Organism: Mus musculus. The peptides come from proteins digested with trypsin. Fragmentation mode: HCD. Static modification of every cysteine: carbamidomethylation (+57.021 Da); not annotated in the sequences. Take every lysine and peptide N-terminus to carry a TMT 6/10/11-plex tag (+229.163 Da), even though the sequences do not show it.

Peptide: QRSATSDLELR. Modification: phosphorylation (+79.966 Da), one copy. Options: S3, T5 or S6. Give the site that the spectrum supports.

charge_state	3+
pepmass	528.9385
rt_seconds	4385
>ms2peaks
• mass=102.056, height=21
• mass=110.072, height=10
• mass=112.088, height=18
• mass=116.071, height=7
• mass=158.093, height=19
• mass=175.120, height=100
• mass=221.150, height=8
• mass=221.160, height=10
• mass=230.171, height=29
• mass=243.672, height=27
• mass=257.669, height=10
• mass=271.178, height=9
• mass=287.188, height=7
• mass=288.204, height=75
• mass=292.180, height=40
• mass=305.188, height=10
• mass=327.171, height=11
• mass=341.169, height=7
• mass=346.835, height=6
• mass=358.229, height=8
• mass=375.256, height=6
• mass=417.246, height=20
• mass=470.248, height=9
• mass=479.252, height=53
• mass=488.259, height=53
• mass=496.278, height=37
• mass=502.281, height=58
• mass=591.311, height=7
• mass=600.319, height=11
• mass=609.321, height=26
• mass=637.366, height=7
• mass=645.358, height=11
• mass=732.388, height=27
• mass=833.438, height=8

Position of the modification: S3. Written out: QRS(+79.97)ATSDLELR. S3 accounts for b3(2+) at 341.169 and y7 at 833.438, which T5 cannot do. The ion evidence from b3(2+) at 341.169, y6 at 732.388 and y7 at 833.438 matches a modified S3 and not a modification on S6.

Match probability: 98%
Explained peaks: 102.056 (Imm-E); 112.088 (Imm-R-NH3); 158.093 (y1-NH3); 175.120 (y1); 230.171 (intact tag); 257.669 (b2(2+)); 271.178 (y2-NH3); 288.204 (y2); 292.180 (b3-H3PO4(2+)); 341.169 (b3(2+)); 358.229 (b1); 417.246 (y3); 479.252 (b7-H3PO4(2+)); 496.278 (precursor-H3PO4(3+)); 600.319 (b9-H3PO4(2+)); 645.358 (y5); 732.388 (y6); 833.438 (y7)